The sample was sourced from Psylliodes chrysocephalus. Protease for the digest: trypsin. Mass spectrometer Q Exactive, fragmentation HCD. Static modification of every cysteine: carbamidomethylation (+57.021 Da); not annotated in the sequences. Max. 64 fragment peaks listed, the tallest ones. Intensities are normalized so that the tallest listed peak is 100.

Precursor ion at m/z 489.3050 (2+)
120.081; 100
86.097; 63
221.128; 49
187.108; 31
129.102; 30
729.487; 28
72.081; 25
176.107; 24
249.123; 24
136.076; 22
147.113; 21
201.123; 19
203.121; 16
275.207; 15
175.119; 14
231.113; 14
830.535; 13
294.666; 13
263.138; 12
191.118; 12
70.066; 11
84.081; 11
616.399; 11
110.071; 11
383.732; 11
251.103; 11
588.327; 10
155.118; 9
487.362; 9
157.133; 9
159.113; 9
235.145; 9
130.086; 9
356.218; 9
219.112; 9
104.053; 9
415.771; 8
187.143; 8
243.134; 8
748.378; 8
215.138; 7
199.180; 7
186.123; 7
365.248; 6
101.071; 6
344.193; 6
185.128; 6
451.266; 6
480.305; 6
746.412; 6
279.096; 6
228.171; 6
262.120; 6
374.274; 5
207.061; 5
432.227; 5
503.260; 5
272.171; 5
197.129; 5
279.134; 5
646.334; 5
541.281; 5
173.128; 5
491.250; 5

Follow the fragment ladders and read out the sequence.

Given a precursor m/z of 489.3050 and a charge of 2+, the neutral mass equals 976.595 Da.

In the y series, reading runs from the C-terminus and begins at water plus a proton (19.018):
y1 147.113: +128.095 = K
y2 275.207: +128.094 = K
y3 374.274: +99.067 = V
y4 487.362: +113.088 = L/I
y5 616.399: +129.037 = E
y6 729.487: +113.088 = L/I
y7 830.535: +101.048 = T
Mass difference, last y ion to MH+: 147.07 = F

Take a proton (1.007) as the start and read the b series from the N-terminus:
b2 249.123: +248.116 = a gap that may be F + T (this step gives no order)
b4 491.250: +242.127 = a gap that may be E + L/I, or K + N (this step gives no order)

The matched sequence, FTLELVKK, has a theoretical mass of 976.596 Da. These steps cannot tell L from I.

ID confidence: very high
Assigned peaks: 147.113 -> y1 | 275.207 -> y2 | 374.274 -> y3 | 487.362 -> y4 | 616.399 -> y5 | 729.487 -> y6 | 365.248 -> y6^2+ | 830.535 -> y7 | 415.771 -> y7^2+ | 249.123 -> b2 | 491.250 -> b4 | 129.102 -> y1-H2O | 130.086 -> y1-NH3 | 231.113 -> b2-H2O | 344.193 -> b3-H2O | 221.128 -> a2 | 480.305 -> parent-H2O^2+ | 187.143 -> int(TL-CO) | 197.129 -> int(TL-H2O) | 215.138 -> int(TL) | 228.171 -> int(VK) | 243.134 -> int(LE) | 356.218 -> int(LEL) | 72.081 -> imm(V) | 84.081 -> imm(K-NH3) | 86.097 -> imm(L/I) | 120.081 -> imm(F)